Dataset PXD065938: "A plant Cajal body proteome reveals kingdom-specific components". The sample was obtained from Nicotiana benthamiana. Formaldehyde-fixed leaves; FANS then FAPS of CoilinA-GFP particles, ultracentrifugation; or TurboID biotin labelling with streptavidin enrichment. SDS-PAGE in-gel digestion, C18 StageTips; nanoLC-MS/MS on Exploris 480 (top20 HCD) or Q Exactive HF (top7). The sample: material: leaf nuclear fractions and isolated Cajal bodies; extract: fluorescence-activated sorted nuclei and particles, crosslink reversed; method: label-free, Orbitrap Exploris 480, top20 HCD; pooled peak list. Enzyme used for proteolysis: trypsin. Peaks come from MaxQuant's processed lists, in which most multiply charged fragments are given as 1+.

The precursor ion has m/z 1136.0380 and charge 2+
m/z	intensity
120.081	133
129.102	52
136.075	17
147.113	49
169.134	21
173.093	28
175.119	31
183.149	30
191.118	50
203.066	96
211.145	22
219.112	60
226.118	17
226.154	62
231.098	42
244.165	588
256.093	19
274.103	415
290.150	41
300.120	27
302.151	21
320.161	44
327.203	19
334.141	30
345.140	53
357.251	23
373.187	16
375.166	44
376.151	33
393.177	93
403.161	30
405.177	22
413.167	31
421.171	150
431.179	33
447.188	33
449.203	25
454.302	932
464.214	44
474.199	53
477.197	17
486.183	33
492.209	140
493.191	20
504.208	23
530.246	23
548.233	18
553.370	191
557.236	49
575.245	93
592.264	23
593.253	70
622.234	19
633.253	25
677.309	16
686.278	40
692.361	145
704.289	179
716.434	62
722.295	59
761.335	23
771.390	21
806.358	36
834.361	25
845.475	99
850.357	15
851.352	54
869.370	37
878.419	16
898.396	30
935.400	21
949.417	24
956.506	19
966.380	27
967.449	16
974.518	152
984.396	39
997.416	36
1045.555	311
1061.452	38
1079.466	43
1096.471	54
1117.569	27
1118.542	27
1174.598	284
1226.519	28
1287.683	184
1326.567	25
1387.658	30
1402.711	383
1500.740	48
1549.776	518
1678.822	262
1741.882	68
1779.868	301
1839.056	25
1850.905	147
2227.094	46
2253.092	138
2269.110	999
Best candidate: SDAFATEFDLEAEEYVPLPK (high)
Formula: C104H151N21O36
Monoisotopic mass: 2270.0631 Da
Error: -0.7 ppm
Bond coverage: 18 of 19
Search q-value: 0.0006
Observed mass: 2270.061 Da
Residues whose order the peaks leave open: S1-D2
Matched peaks: 120.081 F immonium; 129.102 y1-H2O; 136.075 Y immonium; 147.113 y1; 173.093 internal AT; 183.149 internal PL-CO; 191.118 internal AF-CO; 203.066 b2; 211.145 internal PL; 219.112 internal AF; 226.154 y2-H2O; 231.098 internal TE; 244.165 y2; 256.093 b3-H2O; 274.103 b3; 290.150 internal AFA; 302.151 internal FAT-H2O; 320.161 internal FAT; 334.141 internal DAF; 357.251 y3; 393.177 a4; 403.161 b4-H2O; 405.177 internal DAFA; 421.171 b4; 449.203 internal FATE; 454.302 y4; 464.214 a5; 474.199 b5-H2O; 492.209 b5; 493.191 internal TEFD; 553.370 y5; 575.245 b6-H2O; 593.253 b6; 704.289 b7-H2O; 716.434 y6; 722.295 b7; 845.475 y7; 851.352 b8-H2O; 869.370 b8; 956.506 y8-H2O; 966.380 b9-H2O; 974.518 y8; 984.396 b9; 1045.555 y9; 1079.466 b10-H2O; 1174.598 y10; 1226.519 b11; 1287.683 y11; 1402.711 y12; 1549.776 y13; 1678.822 y14; 1779.868 y15; 1850.905 y16